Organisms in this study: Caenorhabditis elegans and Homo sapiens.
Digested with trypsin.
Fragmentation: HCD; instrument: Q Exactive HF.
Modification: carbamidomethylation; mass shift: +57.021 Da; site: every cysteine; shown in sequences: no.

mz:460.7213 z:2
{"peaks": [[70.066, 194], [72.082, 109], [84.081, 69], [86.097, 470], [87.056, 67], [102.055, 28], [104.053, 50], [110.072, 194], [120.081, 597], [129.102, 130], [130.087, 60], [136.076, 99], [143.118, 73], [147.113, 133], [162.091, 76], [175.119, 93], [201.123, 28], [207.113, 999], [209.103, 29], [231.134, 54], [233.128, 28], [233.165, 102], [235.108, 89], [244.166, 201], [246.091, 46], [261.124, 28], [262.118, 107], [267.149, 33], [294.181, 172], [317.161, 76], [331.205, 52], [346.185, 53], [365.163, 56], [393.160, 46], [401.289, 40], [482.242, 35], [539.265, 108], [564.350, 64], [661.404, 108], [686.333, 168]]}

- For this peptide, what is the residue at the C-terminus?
  Lysine, K.

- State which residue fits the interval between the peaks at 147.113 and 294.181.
  The difference is 147.068, which corresponds to phenylalanine (F), residue mass 147.068.

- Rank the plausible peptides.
  SFFGGMFK
Assignment confidence: 99%

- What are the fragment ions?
  84.081 -> K-NH3 immonium | 104.053 -> M immonium | 120.081 -> F immonium | 129.102 -> y1-H2O | 130.087 -> y1-NH3 | 147.113 -> y1 | 207.113 -> a2 | 235.108 -> b2 | 246.091 -> internal GGM | 262.118 -> internal FGG | 294.181 -> y2 | 393.160 -> internal FGGM | 482.242 -> y4 | 539.265 -> y5 | 686.333 -> y6

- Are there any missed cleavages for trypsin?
  No.

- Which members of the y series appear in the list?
  y1, y2, y4, y5 and y6.

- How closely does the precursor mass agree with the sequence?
  Taking 460.7204 as the calculated m/z, the error equals +2.0 ppm.

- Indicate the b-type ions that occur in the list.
  b2.